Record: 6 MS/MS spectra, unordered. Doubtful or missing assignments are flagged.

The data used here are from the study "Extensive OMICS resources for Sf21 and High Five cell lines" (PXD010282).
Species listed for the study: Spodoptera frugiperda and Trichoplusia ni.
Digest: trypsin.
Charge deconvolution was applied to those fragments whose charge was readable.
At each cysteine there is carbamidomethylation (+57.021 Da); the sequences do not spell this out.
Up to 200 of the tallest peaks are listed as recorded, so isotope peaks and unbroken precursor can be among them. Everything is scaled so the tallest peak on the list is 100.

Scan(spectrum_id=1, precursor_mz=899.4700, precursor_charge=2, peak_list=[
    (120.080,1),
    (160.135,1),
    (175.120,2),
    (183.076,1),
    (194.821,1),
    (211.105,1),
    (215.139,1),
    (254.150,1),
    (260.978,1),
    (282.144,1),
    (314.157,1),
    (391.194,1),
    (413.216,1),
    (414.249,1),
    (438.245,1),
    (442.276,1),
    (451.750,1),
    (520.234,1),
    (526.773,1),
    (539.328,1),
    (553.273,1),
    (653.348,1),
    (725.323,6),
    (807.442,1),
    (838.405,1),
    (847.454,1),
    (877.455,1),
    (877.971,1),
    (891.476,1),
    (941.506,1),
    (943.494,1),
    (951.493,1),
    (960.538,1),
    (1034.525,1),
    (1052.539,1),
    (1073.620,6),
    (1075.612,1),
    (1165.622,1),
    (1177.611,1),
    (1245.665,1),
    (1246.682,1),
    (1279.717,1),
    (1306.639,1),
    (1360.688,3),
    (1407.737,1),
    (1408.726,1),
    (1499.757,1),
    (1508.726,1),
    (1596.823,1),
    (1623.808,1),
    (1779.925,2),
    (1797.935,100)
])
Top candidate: [Formyl]-GPVRDGDILTLLESER
How sure: very low, 30%
Annotation: 175.12 (y1), 183.08 (b2), 254.15 (a3), 282.14 (b3), 391.19 (y3), 438.25 (b4), 520.23 (y4), 526.77 (b10 2+), 553.27 (b5), 725.32 (b7), 838.41 (b8), 847.45 (y7), 943.49 (y8-NH3), 951.49 (b9), 960.54 (y8), 1034.53 (b10-H2O), 1052.54 (b10), 1073.62 (y9), 1165.62 (b11), 1245.67 (y11), 1360.69 (y12), 1407.74 (b13), 1499.76 (y13-NH3), 1623.81 (b15), 1797.94 (precursor)

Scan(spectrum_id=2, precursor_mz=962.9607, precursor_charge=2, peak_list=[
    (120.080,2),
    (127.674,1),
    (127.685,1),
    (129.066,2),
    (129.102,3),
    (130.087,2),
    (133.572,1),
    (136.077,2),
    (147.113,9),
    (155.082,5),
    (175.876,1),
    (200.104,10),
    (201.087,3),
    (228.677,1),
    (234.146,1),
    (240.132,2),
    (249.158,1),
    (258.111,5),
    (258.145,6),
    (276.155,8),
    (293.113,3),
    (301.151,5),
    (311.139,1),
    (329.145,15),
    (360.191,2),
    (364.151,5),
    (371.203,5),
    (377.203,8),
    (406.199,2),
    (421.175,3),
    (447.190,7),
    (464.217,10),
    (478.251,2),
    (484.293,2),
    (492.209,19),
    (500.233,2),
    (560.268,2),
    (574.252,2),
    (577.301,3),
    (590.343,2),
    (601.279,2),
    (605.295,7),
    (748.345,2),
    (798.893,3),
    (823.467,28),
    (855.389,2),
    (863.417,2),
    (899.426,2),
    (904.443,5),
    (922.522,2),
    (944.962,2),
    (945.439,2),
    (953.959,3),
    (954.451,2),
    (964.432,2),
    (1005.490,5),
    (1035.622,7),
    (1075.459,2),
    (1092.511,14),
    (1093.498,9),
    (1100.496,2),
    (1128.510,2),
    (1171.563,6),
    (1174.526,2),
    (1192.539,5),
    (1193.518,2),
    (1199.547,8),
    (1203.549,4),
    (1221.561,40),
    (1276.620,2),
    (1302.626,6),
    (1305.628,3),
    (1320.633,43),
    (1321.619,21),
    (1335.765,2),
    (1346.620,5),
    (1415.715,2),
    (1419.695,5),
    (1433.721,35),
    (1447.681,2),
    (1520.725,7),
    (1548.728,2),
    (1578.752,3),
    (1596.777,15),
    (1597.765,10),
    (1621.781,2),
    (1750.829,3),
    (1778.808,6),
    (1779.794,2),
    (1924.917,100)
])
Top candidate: none found

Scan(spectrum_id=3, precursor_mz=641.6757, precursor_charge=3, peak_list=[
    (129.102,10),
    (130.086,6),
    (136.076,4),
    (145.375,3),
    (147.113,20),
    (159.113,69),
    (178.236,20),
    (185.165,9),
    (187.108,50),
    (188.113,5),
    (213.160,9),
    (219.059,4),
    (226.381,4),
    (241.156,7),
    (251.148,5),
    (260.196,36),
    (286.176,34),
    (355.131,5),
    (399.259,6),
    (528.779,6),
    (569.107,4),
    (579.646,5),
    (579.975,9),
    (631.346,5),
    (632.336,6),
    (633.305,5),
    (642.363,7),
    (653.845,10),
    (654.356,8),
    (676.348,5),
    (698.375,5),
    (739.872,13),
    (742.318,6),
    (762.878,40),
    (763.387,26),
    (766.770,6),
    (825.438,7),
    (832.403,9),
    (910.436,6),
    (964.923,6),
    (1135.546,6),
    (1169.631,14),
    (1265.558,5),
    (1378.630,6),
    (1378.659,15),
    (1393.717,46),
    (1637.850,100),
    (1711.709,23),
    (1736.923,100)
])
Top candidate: SVVLMSHLGRPDGQAN[Deamidated]LK
How sure: moderate, 75%
Competing matches: SVVLMSHLGRPDGQ[Deamidated]ANLK, very low, 25%
Annotation, assuming the first: 129.10 (y1-H2O), 130.09 (y1-NH3), 147.11 (y1), 159.11 (a2), 185.17 (int VL-CO), 187.11 (b2), 188.11 (b2 isotope), 213.16 (int VL), 251.15 (int HL), 260.20 (y2), 286.18 (b3), 399.26 (b4), 528.78 (y10 2+), 579.65 (y16 3+), 631.35 (y6), 653.85 (y12 2+), 762.88 (y14 2+), 832.40 (b16 2+), 1169.63 (y11), 1393.72 (y13), 1637.85 (y15), 1736.92 (y16)

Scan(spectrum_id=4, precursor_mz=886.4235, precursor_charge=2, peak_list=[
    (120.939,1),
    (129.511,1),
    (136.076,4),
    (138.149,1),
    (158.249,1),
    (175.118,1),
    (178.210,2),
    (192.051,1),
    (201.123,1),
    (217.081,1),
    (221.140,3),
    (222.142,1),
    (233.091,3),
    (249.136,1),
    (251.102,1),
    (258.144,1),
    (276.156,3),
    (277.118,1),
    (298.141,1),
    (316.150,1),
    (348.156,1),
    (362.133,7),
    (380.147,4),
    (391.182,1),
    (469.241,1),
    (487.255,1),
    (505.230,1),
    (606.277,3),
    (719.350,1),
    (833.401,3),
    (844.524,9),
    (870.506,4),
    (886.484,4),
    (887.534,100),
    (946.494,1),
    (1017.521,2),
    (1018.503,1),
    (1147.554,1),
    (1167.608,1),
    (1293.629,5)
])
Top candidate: YSEVFEAINITNN[Deamidated]EK
How sure: very high, 98%
Annotation: 136.08 (imm(Y)), 217.08 (int SE), 233.09 (b2-H2O), 251.10 (b2), 258.14 (y2-H2O), 276.16 (y2), 277.12 (int FE), 298.14 (int SEV-H2O), 316.15 (int SEV), 348.16 (int FEA), 362.13 (b3-H2O), 380.15 (b3), 391.18 (y3), 505.23 (y4), 606.28 (y5), 719.35 (y6), 833.40 (y7), 946.49 (y8), 1017.52 (y9), 1293.63 (y11)

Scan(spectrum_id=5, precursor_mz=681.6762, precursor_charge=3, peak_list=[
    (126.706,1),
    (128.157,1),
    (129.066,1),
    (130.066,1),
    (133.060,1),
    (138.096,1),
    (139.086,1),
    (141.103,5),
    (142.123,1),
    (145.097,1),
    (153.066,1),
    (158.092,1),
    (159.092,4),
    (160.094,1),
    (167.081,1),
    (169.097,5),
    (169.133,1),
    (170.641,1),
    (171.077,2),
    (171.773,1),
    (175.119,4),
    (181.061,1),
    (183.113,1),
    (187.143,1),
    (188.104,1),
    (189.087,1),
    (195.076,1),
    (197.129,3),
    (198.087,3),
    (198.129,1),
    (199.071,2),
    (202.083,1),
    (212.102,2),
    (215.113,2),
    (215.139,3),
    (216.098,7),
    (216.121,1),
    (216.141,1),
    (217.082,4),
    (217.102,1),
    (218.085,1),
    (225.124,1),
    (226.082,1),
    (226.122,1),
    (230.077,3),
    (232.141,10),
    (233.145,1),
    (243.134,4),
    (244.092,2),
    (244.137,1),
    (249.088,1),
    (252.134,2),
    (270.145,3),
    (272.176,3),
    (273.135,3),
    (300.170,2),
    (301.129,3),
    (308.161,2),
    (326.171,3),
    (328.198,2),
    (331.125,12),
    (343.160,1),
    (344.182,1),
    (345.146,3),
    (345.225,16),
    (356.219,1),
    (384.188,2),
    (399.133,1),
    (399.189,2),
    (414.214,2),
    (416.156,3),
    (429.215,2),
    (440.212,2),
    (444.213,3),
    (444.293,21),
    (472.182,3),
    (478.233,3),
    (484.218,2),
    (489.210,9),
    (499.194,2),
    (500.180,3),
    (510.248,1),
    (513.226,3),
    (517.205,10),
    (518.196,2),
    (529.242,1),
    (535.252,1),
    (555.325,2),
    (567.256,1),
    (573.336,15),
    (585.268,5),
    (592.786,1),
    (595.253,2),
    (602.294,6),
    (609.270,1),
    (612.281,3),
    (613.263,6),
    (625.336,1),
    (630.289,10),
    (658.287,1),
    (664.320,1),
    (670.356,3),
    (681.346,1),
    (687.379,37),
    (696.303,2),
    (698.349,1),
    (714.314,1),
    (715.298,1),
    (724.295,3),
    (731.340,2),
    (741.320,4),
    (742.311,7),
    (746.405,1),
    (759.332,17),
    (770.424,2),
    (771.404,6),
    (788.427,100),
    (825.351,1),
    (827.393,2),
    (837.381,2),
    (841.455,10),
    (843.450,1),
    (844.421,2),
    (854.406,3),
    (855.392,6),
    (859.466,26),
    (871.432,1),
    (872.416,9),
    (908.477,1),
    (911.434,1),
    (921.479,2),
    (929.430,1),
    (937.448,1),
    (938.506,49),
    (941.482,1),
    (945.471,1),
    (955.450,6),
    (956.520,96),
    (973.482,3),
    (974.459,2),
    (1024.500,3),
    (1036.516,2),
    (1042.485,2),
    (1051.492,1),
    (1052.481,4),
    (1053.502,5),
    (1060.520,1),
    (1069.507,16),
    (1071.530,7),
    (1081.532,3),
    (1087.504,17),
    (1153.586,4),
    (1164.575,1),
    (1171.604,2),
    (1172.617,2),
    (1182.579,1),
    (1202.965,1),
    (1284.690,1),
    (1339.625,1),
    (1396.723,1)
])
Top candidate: TNN[Deamidated]WIELTNPATNEVIGR
How sure: moderate, 70%
Competing matches: TN[Deamidated]NWIELTNPATNEVIGR, very low, 30%
Annotation, assuming the first: 141.10 (int PA-CO), 158.09 (y1-NH3), 159.09 (imm(W)), 160.09 (imm(W) isotope), 169.10 (int PA), 175.12 (y1), 187.14 (int LT-CO), 188.10 (a2), 197.13 (int LT-H2O), 198.09 (b2-H2O), 199.07 (b2-NH3), 202.08 (int NN[Deamidated]-CO), 212.10 (int NP), 215.11 (y2-NH3), 215.14 (int LT), 216.10 (b2), 216.14 (int LT isotope), 225.12 (int IE-H2O), 226.08 (int NE-H2O), 230.08 (int NN[Deamidated]), 232.14 (y2), 233.15 (y2 isotope), 243.13 (int IE), 244.09 (int NE), 244.14 (int IE isotope), 252.13 (int PAT-H2O), 270.15 (int PAT), 272.18 (int WI-CO), 300.17 (int WI), 326.17 (int ELT-H2O), 328.20 (y3-NH3), 331.13 (b3), 343.16 (int NEV), 344.18 (int ELT), 345.23 (y3), 356.22 (int IEL), 384.19 (int TNPA), 416.16 (int NN[Deamidated]W), 429.22 (int WIE), 444.21 (int TNEV), 444.29 (y4), 489.21 (a4), 499.19 (b4-H2O), 500.18 (b4-NH3), 517.21 (b4), 529.24 (int NN[Deamidated]WI), 555.33 (y5-H2O), 573.34 (y5), 602.29 (a5), 612.28 (b5-H2O), 613.26 (b5-NH3), 630.29 (b5), 670.36 (y6-NH3), 687.38 (y6), 731.34 (a6), 741.32 (b6-H2O), 742.31 (b6-NH3), 759.33 (b6), 770.42 (y7-H2O), 771.40 (y7-NH3), 788.43 (y7), 841.46 (y8-H2O), 844.42 (a7), 854.41 (b7-H2O), 855.39 (b7-NH3), 859.47 (y8), 872.42 (b7), 938.51 (y9-H2O), 955.45 (b8-H2O), 956.52 (y9), 1087.50 (b9), 1171.60 (y11), 1284.69 (y12), 1339.63 (b12-NH3)

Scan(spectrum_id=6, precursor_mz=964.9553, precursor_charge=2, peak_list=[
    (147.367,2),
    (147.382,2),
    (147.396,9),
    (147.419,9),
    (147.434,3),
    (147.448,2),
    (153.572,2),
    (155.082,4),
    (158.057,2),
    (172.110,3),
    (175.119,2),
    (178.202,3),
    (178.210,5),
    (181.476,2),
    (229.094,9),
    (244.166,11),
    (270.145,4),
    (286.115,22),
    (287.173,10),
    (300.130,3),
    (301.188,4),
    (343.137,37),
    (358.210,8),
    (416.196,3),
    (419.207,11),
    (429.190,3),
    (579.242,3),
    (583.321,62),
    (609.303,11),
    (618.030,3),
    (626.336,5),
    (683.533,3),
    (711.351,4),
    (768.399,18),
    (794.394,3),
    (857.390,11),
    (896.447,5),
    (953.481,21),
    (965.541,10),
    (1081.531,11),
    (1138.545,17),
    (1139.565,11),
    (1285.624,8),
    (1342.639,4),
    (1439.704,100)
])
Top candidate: [Carbamyl]-GGAGGFPGFGGAGGAGGAPGAGGPK
How sure: high, 90%
From protein: STI1 domain-containing protein (LOC113497270, A0A7E5VWR0)
Location: 363-387
Protein's organism: Trichoplusia ni
Annotation: 155.08 (int PG), 158.06 (b2), 229.09 (b3), 244.17 (y2), 286.12 (b4), 301.19 (y3), 343.14 (b5), 358.21 (y4), 416.20 (int PGFGG), 583.32 (y7), 768.40 (y10), 896.45 (y12), 953.48 (y13), 1081.53 (y15), 1138.55 (y16), 1285.62 (y17), 1342.64 (y18), 1439.70 (y19)